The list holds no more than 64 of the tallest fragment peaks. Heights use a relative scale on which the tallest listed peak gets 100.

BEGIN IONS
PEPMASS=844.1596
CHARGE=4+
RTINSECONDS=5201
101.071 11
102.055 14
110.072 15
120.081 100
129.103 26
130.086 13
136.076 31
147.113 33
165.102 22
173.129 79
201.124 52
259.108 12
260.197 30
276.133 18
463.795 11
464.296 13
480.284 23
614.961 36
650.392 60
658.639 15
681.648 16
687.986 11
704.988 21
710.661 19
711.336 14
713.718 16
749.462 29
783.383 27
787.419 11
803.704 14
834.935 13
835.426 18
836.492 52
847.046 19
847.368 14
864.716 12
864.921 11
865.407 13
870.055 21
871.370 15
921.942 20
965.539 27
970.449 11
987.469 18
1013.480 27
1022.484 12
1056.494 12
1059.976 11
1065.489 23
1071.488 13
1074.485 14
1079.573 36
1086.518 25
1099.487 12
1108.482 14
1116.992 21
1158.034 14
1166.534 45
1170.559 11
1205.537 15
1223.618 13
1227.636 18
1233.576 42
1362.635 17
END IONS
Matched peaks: 147.113 is y1, 260.197 is y2, 480.284 is y4, 650.392 is y6, 749.462 is y7, 836.492 is y8, 965.539 is y9, 1079.573 is y10, 276.133 is b2, 783.383 is b13(2+), 864.921 is b14(2+), 921.942 is b15(2+), 614.961 is b15(3+), 987.469 is b16(2+), 658.639 is b16(3+), 1074.485 is b18(2+), 803.704 is b20(3+), 1362.635 is b23(2+), 129.103 is y1-H2O, 130.086 is y1-NH3, 259.108 is b2-NH3, 1065.489 is b18-H2O(2+), 101.071 is imm. Q, 102.055 is imm. E, 110.072 is imm. H, 120.081 is imm. F, 136.076 is imm. Y
Peptide call: FQGFHVAEERNIHYNMSSFNESVGLGYLK - 99%
Mods: none
Theoretical neutral mass: 3372.5986 Da
Matched intensity: 50%
Bonds covered: 14 of 28
From protein: 1-phosphatidylinositol 4,5-bisphosphate phosphodiesterase (Plcb4, Q91UZ1)
Location: 577-605
Protein's organism: Mus musculus
Measured neutral mass: 3372.609 Da
Stretches of unproven order: F1-Q2, G3-H13, G24-L25, G26-Y27

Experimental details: Sample source (organism): Mus musculus. The sample: strain: C57BL/10J; extract: SDS lysate, MED FASP LysC and trypsin digest. Protease for the digest: trypsin. MS/MS on Q Exactive HF, fragmentation by HCD.